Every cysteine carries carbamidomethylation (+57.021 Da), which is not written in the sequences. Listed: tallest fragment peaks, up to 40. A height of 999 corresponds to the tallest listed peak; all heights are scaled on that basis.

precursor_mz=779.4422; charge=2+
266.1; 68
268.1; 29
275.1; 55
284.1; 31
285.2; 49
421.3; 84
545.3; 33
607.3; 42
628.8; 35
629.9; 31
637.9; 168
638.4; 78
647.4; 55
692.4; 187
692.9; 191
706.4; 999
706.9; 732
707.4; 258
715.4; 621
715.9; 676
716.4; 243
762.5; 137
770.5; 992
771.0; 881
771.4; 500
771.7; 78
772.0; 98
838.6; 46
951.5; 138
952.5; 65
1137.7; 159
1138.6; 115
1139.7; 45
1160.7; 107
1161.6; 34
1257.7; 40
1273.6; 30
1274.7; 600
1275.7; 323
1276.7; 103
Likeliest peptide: KRIPTNQLWHHK [99%]
Modifications: none
Monoisotopic mass: 1556.8688 Da
Error: +0.7 ppm
Precursor neutral mass: 1556.870 Da
Annotation: 284.1 y2, 421.3 y3, 607.3 y4, 1160.7 y9, 1273.6 y10, 715.4 y11(2+), 285.2 b2, 838.6 b7, 951.5 b8, 1137.7 b9, 1274.7 b10, 266.1 y2-H2O, 268.1 b2-NH3, 692.4 b6-H2O, 1257.7 b10-NH3, 706.4 b11(2+) or y11-H2O(2+), 770.5 parent-H2O(2+), 952.5 b8 M+1, 1138.6 b9 M+1, 1161.6 y9 M+1, 1275.7 b10 M+1

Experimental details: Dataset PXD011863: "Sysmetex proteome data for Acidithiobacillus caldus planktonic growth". Sample from Acidithiobacillus caldus. Conditions of this sample: material: planktonic cells. Protease for the digest: trypsin. Spectra from LTQ Orbitrap Elite. Low-resolution MS/MS; allow 0.5 m/z on fragment masses.